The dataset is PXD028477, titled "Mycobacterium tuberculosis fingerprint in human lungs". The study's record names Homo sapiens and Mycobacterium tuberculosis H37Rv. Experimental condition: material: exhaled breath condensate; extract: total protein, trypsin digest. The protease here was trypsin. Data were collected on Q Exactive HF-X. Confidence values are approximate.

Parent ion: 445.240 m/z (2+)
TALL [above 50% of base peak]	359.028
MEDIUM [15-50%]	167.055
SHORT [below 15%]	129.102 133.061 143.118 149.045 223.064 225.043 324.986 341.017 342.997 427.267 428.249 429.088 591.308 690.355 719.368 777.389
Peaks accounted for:
mz,ion
143.118,a2
591.308,y5
719.368,y7
Possible peptides: {"GIGASDLTR": "fairly high"}
Mods: none | Theoretical neutral mass: 888.4665 Da | Explained intensity: 7% | Backbone bonds with an ion: 2 of 8 | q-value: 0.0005 | Source protein: Probable transcriptional regulatory protein (Possibly ArsR-family) (Rv0576, O53773) | Taxon: Mycobacterium tuberculosis | Precursor neutral mass: 888.465 Da | Order not fixed by the main ion series: G1-I2, G3-A4, S5-R9